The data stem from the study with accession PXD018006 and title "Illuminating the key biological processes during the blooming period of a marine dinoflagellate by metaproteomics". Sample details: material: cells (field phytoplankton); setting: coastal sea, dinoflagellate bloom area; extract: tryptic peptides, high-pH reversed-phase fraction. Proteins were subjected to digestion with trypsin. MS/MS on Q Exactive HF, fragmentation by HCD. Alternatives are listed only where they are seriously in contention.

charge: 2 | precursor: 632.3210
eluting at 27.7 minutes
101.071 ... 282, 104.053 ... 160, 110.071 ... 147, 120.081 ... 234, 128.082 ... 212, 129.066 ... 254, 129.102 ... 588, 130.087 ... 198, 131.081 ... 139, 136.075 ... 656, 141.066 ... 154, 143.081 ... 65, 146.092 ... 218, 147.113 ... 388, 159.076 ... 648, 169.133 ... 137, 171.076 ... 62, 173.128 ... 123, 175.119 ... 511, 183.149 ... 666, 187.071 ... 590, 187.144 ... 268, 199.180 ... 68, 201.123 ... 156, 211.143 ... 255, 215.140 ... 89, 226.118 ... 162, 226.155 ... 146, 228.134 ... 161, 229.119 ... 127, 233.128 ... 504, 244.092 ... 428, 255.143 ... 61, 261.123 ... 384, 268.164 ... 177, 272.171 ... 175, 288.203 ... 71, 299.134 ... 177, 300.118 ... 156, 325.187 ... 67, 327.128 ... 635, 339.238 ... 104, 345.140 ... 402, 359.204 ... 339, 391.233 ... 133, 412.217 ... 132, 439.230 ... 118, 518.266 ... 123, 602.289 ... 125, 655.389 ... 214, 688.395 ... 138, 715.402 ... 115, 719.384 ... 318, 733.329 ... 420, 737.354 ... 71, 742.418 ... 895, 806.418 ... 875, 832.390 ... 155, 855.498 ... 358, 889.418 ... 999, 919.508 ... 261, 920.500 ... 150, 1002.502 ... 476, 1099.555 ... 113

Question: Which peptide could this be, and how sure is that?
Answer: DAGTISGM[Oxidation]NILR [0.99]

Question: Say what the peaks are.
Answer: M immonium = 104.05, a2 = 159.08, y1 = 175.12, b2 = 187.07, b3 = 244.09, y2 = 288.20, b4-H2O = 327.13, b4 = 345.14, y6-CH4SO = 655.39, y6 = 719.38, y7-CH4SO = 742.42, y7 = 806.42, y8-CH4SO = 855.50, y8 = 919.51

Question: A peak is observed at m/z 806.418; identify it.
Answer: The peak at m/z 806.418 is y7: the last 7 residues (SGMNILR), charge 1+.

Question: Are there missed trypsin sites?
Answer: Missed cleavages: none.

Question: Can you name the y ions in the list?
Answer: y1, y2, y6, y7 and y8.